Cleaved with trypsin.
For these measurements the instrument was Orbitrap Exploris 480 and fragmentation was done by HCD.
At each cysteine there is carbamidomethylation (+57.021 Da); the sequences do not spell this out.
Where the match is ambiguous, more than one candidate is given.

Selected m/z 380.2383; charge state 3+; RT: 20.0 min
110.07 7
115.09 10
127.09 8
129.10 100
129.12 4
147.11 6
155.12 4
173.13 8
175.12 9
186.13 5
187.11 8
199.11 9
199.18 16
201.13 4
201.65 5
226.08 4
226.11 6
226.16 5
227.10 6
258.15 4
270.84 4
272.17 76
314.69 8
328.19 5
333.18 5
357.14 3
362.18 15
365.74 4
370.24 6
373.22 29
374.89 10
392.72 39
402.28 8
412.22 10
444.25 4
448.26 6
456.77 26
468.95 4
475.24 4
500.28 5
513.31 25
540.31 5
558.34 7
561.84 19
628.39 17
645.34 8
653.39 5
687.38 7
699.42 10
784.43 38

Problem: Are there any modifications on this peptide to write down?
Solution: No reportable modification.

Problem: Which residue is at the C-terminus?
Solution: Arginine (R)

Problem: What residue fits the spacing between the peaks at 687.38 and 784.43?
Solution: Peak-to-peak difference 97.05; matches proline (P), residue mass 97.05.

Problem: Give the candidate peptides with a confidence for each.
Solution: LLKPEGKPTR, secure, 99%

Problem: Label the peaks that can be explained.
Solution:
392.72  y7++
784.43  y7
373.22  y3
456.77  y8++
513.31  y9++
199.18  a2
175.12  y1
187.11  y3++
687.38  y6
558.34  y5
129.12  immonium R

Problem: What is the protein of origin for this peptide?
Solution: Tripartite motif-containing protein 72 (TRIM72, A0A6J0UQD9, Pogona vitticeps), residues 405 to 414.

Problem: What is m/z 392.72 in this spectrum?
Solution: mz=392.72; ion=y7++; description=the last 7 residues (PEGKPTR), charge 2+

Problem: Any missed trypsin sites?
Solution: No.